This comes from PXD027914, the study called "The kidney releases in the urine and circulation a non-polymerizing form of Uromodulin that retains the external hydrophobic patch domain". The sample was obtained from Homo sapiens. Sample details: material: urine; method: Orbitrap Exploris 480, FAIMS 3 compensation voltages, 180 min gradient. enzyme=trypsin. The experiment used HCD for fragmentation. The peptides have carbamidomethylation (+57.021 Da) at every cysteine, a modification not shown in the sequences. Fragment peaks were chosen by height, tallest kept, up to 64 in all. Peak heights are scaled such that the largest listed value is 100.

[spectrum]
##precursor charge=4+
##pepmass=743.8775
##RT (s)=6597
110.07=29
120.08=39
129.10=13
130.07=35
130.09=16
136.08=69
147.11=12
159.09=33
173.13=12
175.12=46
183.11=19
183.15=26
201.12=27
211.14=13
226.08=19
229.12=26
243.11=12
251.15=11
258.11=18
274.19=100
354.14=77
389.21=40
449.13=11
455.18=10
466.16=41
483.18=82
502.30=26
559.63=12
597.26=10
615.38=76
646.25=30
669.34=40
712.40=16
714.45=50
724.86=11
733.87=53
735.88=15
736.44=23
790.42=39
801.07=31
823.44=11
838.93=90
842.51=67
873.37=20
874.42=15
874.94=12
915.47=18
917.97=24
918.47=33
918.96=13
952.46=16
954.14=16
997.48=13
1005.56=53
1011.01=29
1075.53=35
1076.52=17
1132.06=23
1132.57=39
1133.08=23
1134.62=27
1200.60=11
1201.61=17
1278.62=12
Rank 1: LN[+0.9840]GSSLHLEWSAPLESGGREDLTYALR, probability 95%
Modified residues: deamidation on N2
Calculated monoisotopic mass: 2971.4676 Da
Precursor mass error: +4.5 ppm
Matched intensity: 40%
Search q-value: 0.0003
Species: Homo sapiens
Observed mass: 2971.481 Da
Order not shown by the fragments: L1-N2, G3-L6, S11-A12, S16-G18, R19-D21, L22-L26
Annotated peaks:
- 110.07: immonium H
- 136.08: immonium Y
- 159.09: immonium W
- 175.12: y1
- 201.12: a2
- 229.12: b2
- 559.63: y15+++
- 669.34: y12++
- 724.86: y13-H2O++
- 733.87: y13++
- 736.44: y6
- 790.42: y14++
- 823.44: b8
- 838.93: y15++
- 915.47: y25+++
- 917.97: y17++
- 918.47: y17++ 13C
- 918.96: b18++
- 952.46: b9
- 1011.01: y18++
- 1075.53: y19++
- 1132.06: y20++
- 1132.57: y20++ 13C
- 1200.60: y21++
- 1278.62: b12-H2O